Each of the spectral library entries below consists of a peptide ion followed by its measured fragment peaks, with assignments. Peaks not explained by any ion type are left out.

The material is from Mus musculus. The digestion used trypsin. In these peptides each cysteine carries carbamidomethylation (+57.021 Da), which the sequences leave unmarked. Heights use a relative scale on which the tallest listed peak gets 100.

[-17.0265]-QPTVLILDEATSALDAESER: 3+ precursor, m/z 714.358
[175.119, 27%] = y1
[296.197, 17%] = TVL-H2O internal
[310.140, 20%] = b3
[314.206, 23%] = TVL internal
[316.113, 14%] = DEA internal
[342.203, 15%] = ILD internal
[381.213, 56%] = a4
[389.166, 33%] = EATS internal
[391.195, 48%] = y3
[409.207, 100%] = b4
[520.234, 18%] = y4
[522.292, 66%] = b5
[591.271, 50%] = y5
[635.377, 32%] = b6
[706.299, 78%] = y6
[819.383, 57%] = y7
[890.419, 31%] = y8
[977.453, 32%] = y9
[1078.501, 27%] = y10
Confidence in the match: almost certain

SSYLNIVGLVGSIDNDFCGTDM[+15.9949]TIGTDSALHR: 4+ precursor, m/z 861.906
[120.081, 27%] = Imm-F
[129.102, 11%] = VG-CO internal
[136.076, 57%] = Imm-Y
[147.076, 8%] = a2
[157.097, 8%] = VG internal
[175.072, 8%] = b2
[175.119, 35%] = y1
[200.139, 12%] = LN-CO internal
[228.134, 23%] = LN internal
[229.117, 11%] = ID internal
[270.181, 19%] = IVG internal
[312.178, 23%] = y2
[320.124, 30%] = b3-H2O
[327.203, 8%] = NIV internal
[338.134, 21%] = b3
[345.103, 12%] = DND internal
[357.215, 11%] = LVGS internal
[391.198, 11%] = y7-H2O(2+)
[425.263, 11%] = y3
[451.219, 9%] = b4
[548.237, 12%] = b5-NH3
[565.255, 10%] = b5
[583.331, 32%] = y5
[660.336, 8%] = b6-H2O
[661.319, 16%] = b6-NH3
[678.345, 21%] = b6
[698.357, 15%] = y6
[745.848, 14%] = y14(2+)
[799.404, 20%] = y7
[817.406, 12%] = b8-NH3
[825.864, 18%] = y15(2+)
[834.434, 17%] = b8
[856.426, 100%] = y8
[899.397, 14%] = y16(2+)
[899.897, 18%] = y16(2+)+i
[947.521, 16%] = b9
[969.510, 24%] = y9
[1013.931, 10%] = y18(2+)
[1062.936, 9%] = y19-NH3(2+)
[1070.561, 17%] = y10
[1153.602, 8%] = y11-CH4SO
[1191.506, 13%] = y22-NH3(2+)
[1217.592, 11%] = y11
[1490.700, 8%] = y14
Confidence in the match: almost certain